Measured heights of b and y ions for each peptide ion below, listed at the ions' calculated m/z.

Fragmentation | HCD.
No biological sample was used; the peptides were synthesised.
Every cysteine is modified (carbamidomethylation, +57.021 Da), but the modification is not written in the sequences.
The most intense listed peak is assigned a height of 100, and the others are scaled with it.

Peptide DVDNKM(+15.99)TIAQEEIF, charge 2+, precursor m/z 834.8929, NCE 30
166.086 57 y(1)
215.103 49 b(2)
279.170 86 y(2)
330.130 18 b(3)
467.221 37 b(8)(2+)
502.740 31 b(9)(2+)
537.255 12 y(4)
566.769 35 b(10)(2+)
572.267 24 b(5)
631.290 94 b(11)(2+)
695.811 14 b(12)(2+)
820.351 51 b(7)
933.435 100 b(8)
1004.472 65 b(9)
1132.530 37 b(10)
1261.573 22 b(11)
1390.615 41 b(12)

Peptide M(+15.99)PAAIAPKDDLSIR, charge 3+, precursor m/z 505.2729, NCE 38
175.119 30 y(1)
245.095 16 b(2)
288.203 6 y(2)
316.133 8 b(3)
375.235 27 y(3)
387.170 11 b(4)
423.738 19 y(7)(2+)
472.264 79 y(8)(2+)
488.319 69 y(4)
500.254 7 b(5)
507.783 29 y(9)(2+)
564.325 4 y(10)(2+)
571.291 4 b(6)
599.843 7 y(11)(2+)
603.346 54 y(5)
635.362 9 y(12)(2+)
683.888 4 y(13)(2+)
718.373 100 y(6)
846.468 34 y(7)
943.521 61 y(8)
1014.558 23 y(9)
1127.642 5 y(10)
1198.679 3 y(11)
1269.716 1 y(12)

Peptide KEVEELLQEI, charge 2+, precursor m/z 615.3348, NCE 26
132.102 31 y(1)
258.145 3 b(2)
261.145 22 y(2)
357.213 9 b(3)
364.695 5 b(6)(2+)
389.203 19 y(3)
421.237 18 b(7)(2+)
485.266 20 b(8)(2+)
486.256 11 b(4)
502.287 7 y(4)
549.787 23 b(9)(2+)
728.383 78 b(6)
841.467 100 b(7)
873.456 1 y(7)
969.525 93 b(8)
1098.568 50 b(9)

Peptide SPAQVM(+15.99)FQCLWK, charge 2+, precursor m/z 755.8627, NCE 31
147.113 65 y(1)
185.092 100 b(2)
256.129 72 b(3)
333.192 66 y(2)
384.188 88 b(4)
446.276 18 y(3)
483.256 28 b(5)
606.307 46 y(4)
712.347 43 y(11)(2+)
734.365 39 y(5)
881.434 73 y(6)
905.419 16 b(8)
1028.469 100 y(7)
1127.538 83 y(8)
1178.533 31 b(10)
1255.596 30 y(9)
1326.633 36 y(10)

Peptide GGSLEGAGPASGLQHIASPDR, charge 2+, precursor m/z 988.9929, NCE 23
175.119 31 y(1)
387.199 44 y(3)
474.231 38 y(4)
545.268 50 y(5)
572.267 31 b(7)
629.289 25 b(8)
658.352 19 y(6)
674.852 6 y(13)(2+)
703.363 44 y(14)(2+)
738.881 25 y(15)(2+)
767.392 100 y(16)(2+)
795.411 31 y(7)
797.379 6 b(10)
831.913 31 y(17)(2+)
884.411 12 b(11)
888.455 38 y(18)(2+)
923.469 19 y(8)
931.971 12 y(19)(2+)
1093.575 38 y(10)
1180.607 31 y(11)
1182.575 19 b(14)
1319.634 19 b(15)
1348.697 38 y(13)
1405.718 56 y(14)
1432.718 31 b(16)
1503.755 19 b(17)
1533.777 6 y(16)
1590.787 6 b(18)

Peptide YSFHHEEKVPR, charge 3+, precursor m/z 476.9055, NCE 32
175.119 10 y(1)
250.171 2 y(4)(2+)
251.103 11 b(2)
272.172 33 y(2)
314.692 3 y(5)(2+)
371.240 18 y(3)
379.214 3 y(6)(2+)
401.169 2 b(6)(2+)
447.743 50 y(7)(2+)
465.691 2 b(7)(2+)
499.335 18 y(4)
516.273 66 y(8)(2+)
529.738 2 b(8)(2+)
535.230 3 b(4)
579.272 2 b(9)(2+)
589.807 35 y(9)(2+)
628.378 18 y(5)
633.323 100 y(10)(2+)
672.289 3 b(5)
757.420 28 y(6)
801.331 2 b(6)
894.479 40 y(7)
930.374 1 b(7)
1031.538 2 y(8)

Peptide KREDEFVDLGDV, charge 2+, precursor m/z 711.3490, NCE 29
118.086 17 y(1)
233.113 33 y(2)
285.203 2 b(2)
290.135 15 y(3)
403.219 18 y(4)
414.246 1 b(3)
452.730 12 b(7)(2+)
510.243 100 b(8)(2+)
518.246 9 y(5)
529.273 15 b(4)
566.785 34 b(9)(2+)
595.296 13 b(10)(2+)
617.314 4 y(6)
652.810 97 b(11)(2+)
658.315 12 b(5)
805.384 19 b(6)
904.452 41 b(7)
1019.479 59 b(8)
1132.563 13 b(9)
1189.585 13 b(10)
1304.612 7 b(11)

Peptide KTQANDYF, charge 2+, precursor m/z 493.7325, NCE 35
166.086 100 y(1)
230.150 3 b(2)
329.150 7 y(2)
329.661 4 b(6)(2+)
358.208 6 b(3)
429.246 6 b(4)
543.289 5 b(5)
658.315 54 b(6)
821.379 7 b(7)

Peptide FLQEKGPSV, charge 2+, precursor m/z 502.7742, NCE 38
118.086 21 y(1)
205.118 20 y(2)
261.160 29 b(2)
302.171 54 y(3)
359.193 50 y(4)
372.698 2 y(7)(2+)
389.218 9 b(3)
429.240 2 y(8)(2+)
444.235 4 b(8)(2+)
487.287 100 y(5)
518.261 3 b(4)
616.330 37 y(6)
703.377 4 b(6)
744.389 26 y(7)
857.473 7 y(8)

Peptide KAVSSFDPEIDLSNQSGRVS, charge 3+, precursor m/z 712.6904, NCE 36
106.050 6 y(1)
200.139 5 b(2)
205.118 7 y(2)
299.208 18 b(3)
361.219 5 y(3)
368.187 3 b(7)(2+)
386.240 8 b(4)
416.714 9 b(8)(2+)
418.241 27 y(4)
473.272 11 b(5)
481.235 6 b(9)(2+)
505.273 63 y(5)
595.290 8 b(11)(2+)
620.340 15 b(6)
633.331 28 y(6)
735.367 100 b(7)
747.374 49 y(7)
816.399 6 b(15)(2+)
832.420 6 b(8)
834.406 74 y(8)
947.490 15 y(9)
961.463 60 b(9)
1062.517 22 y(10)
1074.547 7 b(10)
1175.601 5 y(11)
1189.573 21 b(11)

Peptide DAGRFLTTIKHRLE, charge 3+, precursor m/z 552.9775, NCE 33
148.060 15 y(1)
187.071 6 b(2)
261.145 3 y(2)
277.656 25 y(4)(2+)
330.677 3 b(6)(2+)
341.703 21 y(5)(2+)
381.201 5 b(7)(2+)
398.245 12 y(6)(2+)
400.194 4 b(4)
417.246 15 y(3)
431.725 2 b(8)(2+)
448.769 7 y(7)(2+)
499.293 4 y(8)(2+)
552.314 17 b(10)(2+)
554.305 100 y(4)
555.835 2 y(9)(2+)
620.844 2 b(11)(2+)
629.369 5 y(10)(2+)
660.346 12 b(6)
682.399 67 y(5)
698.894 4 b(12)(2+)
735.931 8 y(12)(2+)
761.394 11 b(7)
795.484 14 y(6)
862.442 30 b(8)
896.531 10 y(7)
975.526 18 b(9)
997.579 3 y(8)
1103.621 7 b(10)

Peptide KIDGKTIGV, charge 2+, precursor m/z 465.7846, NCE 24
118.086 2 y(1)
175.108 21 y(2)
242.186 19 b(2)
288.192 6 y(3)
357.213 17 b(3)
378.734 21 b(7)(2+)
389.239 4 y(4)
407.245 6 b(8)(2+)
414.235 4 b(4)
542.330 11 b(5)
574.356 23 y(6)
643.377 6 b(6)
689.383 100 y(7)
756.461 15 b(7)
802.467 68 y(8)
813.483 2 b(8)